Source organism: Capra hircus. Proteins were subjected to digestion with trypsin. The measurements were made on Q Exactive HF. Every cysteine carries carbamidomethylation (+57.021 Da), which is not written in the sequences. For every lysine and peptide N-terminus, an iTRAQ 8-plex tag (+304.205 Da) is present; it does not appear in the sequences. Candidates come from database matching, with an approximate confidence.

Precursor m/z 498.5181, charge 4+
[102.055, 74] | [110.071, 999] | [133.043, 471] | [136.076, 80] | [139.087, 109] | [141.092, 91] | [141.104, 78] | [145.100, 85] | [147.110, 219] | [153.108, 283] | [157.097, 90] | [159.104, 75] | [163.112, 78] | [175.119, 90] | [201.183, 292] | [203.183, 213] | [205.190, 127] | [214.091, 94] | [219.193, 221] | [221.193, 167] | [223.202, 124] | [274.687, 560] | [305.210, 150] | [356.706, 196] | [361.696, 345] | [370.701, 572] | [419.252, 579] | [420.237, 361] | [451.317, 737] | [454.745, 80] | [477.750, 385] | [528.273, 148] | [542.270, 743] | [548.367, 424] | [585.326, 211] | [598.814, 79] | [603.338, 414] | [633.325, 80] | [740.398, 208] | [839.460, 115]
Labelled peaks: Imm-E = 102.055, Imm-H = 110.071, Imm-C(cam) = 133.043, y(2)^2+ = 274.687, whole tag = 305.210, b(4)-18^2+ = 361.696, b(4)^2+ = 370.701, b(1) = 419.252, b(5)^2+ = 420.237, y(1) = 451.317, b(6)^2+ = 477.750, b(7)^2+ = 542.270, y(2) = 548.367, b(3)-18 = 585.326, b(8)^2+ = 598.814, b(3) = 603.338, b(4) = 740.398, b(5) = 839.460
Rank 1: NPSHVN[Deamidated]ELCSPK
Match probability: 98%
Other possibilities: none
Mods: deamidation on N6
Chemical formula: C71[13C]14H139N23[15N]2O27S
Monoisotopic mass: 1990.0403 Da
Error: +1.5 ppm
Matched intensity: 71%
Bond coverage: 9 of 11
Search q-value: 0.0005
Protein match: Uncharacterized protein (LOC102189753, A0A452FKE5)
Position in protein: 60-71
Observed mass: 1990.043 Da
Stretches of unproven order: P2-S3, C9-S10